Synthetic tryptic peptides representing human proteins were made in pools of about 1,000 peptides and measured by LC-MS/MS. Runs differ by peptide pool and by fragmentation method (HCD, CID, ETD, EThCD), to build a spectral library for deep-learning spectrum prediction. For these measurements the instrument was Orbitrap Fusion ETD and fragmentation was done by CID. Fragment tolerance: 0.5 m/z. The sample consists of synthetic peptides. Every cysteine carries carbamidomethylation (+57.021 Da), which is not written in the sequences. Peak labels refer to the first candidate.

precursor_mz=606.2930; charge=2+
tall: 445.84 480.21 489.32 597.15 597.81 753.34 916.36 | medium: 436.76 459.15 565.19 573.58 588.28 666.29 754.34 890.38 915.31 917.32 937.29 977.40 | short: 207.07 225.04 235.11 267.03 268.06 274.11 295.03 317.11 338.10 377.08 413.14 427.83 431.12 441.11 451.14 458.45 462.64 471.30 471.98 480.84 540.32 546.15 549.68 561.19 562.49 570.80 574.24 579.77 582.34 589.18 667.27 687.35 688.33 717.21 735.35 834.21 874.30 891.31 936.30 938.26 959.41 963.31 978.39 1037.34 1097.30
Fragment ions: 338.10 y2, 451.14 y3, 565.19 y4, 666.29 y5, 753.34 y6, 890.38 y7, 445.84 y7^2, 977.40 y8, 489.32 y8^2, 235.11 b2, 459.15 b4, 546.15 b5, 874.30 b8, 1037.34 b9, 735.35 y6-18, 436.76 y7-18^2, 959.41 y8-18, 480.21 y8-18^2, 441.11 b4-18, 207.07 a2, 431.12 a4, 597.15 parent-18^2, 667.27 y5 13C, 754.34 y6 13C, 891.31 y7 13C, 978.39 y8 13C
Sequence: SFSHSTNLYR
Probability: 0.99
Competing matches: nothing close
Theoretical neutral mass: 1210.5731 Da
Share of listed intensity explained: 62%
Backbone bonds with an ion: 8 of 9